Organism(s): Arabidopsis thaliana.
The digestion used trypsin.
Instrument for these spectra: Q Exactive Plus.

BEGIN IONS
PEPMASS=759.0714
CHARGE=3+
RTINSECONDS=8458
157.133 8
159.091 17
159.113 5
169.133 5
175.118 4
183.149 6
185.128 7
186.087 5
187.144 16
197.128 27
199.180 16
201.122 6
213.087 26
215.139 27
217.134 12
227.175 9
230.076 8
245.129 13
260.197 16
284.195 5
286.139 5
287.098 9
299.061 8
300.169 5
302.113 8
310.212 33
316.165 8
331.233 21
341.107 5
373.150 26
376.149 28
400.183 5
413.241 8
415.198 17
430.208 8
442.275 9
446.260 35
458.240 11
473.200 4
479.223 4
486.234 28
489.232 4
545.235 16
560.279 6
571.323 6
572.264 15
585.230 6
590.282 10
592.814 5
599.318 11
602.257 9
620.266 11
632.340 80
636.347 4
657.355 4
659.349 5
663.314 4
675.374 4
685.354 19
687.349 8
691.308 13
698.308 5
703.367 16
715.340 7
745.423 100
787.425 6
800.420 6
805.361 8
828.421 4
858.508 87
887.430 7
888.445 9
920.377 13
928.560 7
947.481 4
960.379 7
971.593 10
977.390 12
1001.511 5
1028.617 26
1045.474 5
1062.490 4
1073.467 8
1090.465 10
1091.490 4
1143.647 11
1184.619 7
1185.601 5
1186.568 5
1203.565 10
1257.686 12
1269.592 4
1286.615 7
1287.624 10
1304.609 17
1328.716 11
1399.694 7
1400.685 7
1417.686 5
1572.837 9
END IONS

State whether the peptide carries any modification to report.
None.

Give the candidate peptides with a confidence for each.
LTIPDYPFANDGLILWDAIK
Chance of being right: 0.99

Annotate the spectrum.
260.20 [y2 +IK], 331.23 [y3 +A], 446.26 [y4 +D], 632.34 [y5 +W], 745.42 [y6 +L], 858.51 [y7 +I], 971.59 [y8 +L], 1028.62 [y9 +G], 1143.65 [y10 +D], 1257.69 [y11 +N], 1328.72 [y12 +A], 1572.84 [y14 +PF], 215.14 [b2 +LT], 703.37 [b6], 800.42 [b7 +P], 947.48 [b8 +F], 1304.61 [b12], 1417.69 [b13 +L], 197.13 [b2-H2O], 310.21 [b3-H2O], 685.35 [b6-H2O], 1286.62 [b12-H2O], 1399.69 [b13-H2O], 1400.69 [b13-NH3], 187.14 [a2], 675.37 [a6], 157.13 [internal AI-CO], 185.13 [internal AI], 186.09 [internal AN], 199.18 [internal LI-CO], 213.09 [internal PD], 217.13 [internal PF-CO], 227.18 [internal LI], 230.08 [internal ND], 245.13 [internal PF], 284.20 [internal GLI], 286.14 [internal DGL], 287.10 [internal NDG], 300.17 [internal LW], 302.11 [internal WD], 316.17 [internal PFA], 373.15 [internal WDA], 376.15 [internal PDY], 400.18 [internal NDGL], 415.20 [internal LWD], 430.21 [internal PFAN], 473.20 [internal PDYP], 486.23 [internal LWDA], 489.23 [internal IPDY], 545.24 [internal PFAND], 602.26 [internal PFANDG], 691.31 [internal PDYPFA], 159.09 [Imm-W], 1287.62 [b12-H2O M+1]

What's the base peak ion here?
The m/z 745.423 peak is y6, meaning the last 6 residues (LWDAIK), charge 1+.

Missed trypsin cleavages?
No missed sites.

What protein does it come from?
Lipoxygenase 2, chloroplastic (LOX2, P38418), residues 659 to 678; it is shared, with other genes numbering 4.